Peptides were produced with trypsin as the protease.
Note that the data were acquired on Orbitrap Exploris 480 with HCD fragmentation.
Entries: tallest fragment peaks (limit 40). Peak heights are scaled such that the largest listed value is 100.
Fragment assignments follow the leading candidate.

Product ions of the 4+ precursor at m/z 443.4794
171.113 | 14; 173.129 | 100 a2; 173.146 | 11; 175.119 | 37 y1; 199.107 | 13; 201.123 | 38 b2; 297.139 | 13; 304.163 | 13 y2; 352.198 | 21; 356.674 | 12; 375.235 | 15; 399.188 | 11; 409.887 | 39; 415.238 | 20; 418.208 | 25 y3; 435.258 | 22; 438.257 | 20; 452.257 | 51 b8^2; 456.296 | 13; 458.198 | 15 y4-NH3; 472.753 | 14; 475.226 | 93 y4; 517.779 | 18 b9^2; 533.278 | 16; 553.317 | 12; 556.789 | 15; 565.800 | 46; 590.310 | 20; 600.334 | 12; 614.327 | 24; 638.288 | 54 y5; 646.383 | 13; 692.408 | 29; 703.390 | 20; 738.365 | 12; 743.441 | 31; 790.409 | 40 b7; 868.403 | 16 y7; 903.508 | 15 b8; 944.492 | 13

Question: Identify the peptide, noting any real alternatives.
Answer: SLITTHHLMVYGNER
How sure: confident, 99%

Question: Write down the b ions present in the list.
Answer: b2, b7, b8 and b9.

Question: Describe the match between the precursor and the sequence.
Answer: Calculation gives m/z 443.4793, hence an error of +0.1 ppm.